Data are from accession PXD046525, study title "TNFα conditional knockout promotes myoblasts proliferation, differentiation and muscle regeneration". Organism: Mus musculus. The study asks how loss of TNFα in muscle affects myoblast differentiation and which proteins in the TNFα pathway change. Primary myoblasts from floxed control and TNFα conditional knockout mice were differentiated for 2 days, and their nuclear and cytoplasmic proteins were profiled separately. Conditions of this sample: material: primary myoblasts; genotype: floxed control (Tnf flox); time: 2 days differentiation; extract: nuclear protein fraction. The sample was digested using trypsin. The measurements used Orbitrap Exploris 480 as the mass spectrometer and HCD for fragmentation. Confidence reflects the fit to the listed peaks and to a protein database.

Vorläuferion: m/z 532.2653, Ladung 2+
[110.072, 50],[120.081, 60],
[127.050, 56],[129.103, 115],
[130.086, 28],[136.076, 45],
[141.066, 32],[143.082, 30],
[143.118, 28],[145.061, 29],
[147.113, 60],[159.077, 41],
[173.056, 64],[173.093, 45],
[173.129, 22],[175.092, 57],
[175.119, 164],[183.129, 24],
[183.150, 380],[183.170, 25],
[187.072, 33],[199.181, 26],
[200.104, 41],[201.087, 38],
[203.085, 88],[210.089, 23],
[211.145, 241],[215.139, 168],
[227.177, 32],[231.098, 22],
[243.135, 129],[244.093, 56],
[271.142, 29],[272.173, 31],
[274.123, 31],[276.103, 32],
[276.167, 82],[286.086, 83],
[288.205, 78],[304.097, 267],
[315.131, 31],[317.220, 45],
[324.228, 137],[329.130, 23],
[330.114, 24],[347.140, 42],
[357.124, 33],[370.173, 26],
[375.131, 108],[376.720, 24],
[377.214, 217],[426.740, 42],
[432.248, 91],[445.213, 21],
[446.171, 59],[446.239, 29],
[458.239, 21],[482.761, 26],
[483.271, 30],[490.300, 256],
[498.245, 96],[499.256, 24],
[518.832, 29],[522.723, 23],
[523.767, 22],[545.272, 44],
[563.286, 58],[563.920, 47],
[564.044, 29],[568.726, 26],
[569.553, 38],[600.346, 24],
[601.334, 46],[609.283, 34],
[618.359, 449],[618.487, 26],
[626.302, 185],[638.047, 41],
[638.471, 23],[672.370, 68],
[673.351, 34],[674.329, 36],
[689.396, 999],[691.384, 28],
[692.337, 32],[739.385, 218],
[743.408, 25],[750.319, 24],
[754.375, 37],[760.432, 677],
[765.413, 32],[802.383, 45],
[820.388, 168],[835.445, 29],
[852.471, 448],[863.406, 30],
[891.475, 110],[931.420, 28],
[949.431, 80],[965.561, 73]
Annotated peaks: 175.119 = y1, 276.167 = y2, 377.214 = y3, 490.300 = y4, 618.359 = y5, 689.396 = y6, 760.432 = y7, 891.475 = y8, 446.239 = y8²⁺, 173.056 = b2, 304.097 = b3, 375.131 = b4, 446.171 = b5, 600.346 = y5-H2O, 601.334 = y5-NH3, 672.370 = y6-NH3, 743.408 = y7-NH3, 286.086 = b3-H2O, 357.124 = b4-H2O, 145.061 = a2, 276.103 = a3, 347.140 = a4, 143.082 = internal AA, 175.092 = internal MA-CO, 200.104 = internal AQ, 203.085 = internal MA, 215.139 = internal IT, 274.123 = internal MAA
Call: GDMAAQITTR
Reliability: 99%
Mass error: +3.1 ppm
Cleavages seen: 8 of 9
Measured neutral mass: 1062.516 Da
Order not shown by the fragments: G1-D2
Looks chimeric with: GVNTFSPEGR (2+, m/z 532.26): 271.142 = b3, 458.239 = y4, 545.272 = y5, 692.337 = y6